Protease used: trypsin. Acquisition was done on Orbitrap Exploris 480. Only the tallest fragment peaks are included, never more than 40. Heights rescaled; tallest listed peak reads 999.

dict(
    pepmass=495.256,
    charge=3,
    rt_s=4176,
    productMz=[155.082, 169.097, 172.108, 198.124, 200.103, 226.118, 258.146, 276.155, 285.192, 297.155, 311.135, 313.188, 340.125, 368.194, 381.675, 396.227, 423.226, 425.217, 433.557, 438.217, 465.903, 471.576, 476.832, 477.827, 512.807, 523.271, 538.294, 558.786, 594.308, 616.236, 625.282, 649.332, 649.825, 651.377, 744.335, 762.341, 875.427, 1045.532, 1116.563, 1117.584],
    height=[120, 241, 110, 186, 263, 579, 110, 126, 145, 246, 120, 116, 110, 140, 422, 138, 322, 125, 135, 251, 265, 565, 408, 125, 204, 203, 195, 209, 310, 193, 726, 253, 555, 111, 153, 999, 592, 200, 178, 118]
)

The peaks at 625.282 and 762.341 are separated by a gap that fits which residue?
Here the gap is 137.059, a match for histidine (H) with its residue mass of 137.059.

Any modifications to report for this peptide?
The answer is no.

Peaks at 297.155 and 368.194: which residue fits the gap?
The observed gap, 71.039, agrees with the residue mass of alanine (A), 71.037.

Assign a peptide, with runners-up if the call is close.
APQAAGIIHSDFEK
Confidence in the match: 0.99

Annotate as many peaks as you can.
276.155 is y2, 423.226 is y3, 625.282 is y5, 762.341 is y6, 381.675 is y6++, 875.427 is y7, 438.217 is y7++, 1045.532 is y9, 523.271 is y9++, 1116.563 is y10, 558.786 is y10++, 594.308 is y11++, 471.576 is y13+++, 169.097 is b2, 297.155 is b3, 368.194 is b4, 258.146 is y2-H2O, 744.335 is y6-H2O, 649.332 is y12-H2O++, 649.825 is y12-NH3++, 172.108 is int(QA-CO), 198.124 is int(PQ-CO), 200.103 is int(QA), 226.118 is int(PQ), 313.188 is int(AAGI), 340.125 is int(HSD), 425.217 is int(PQAAG)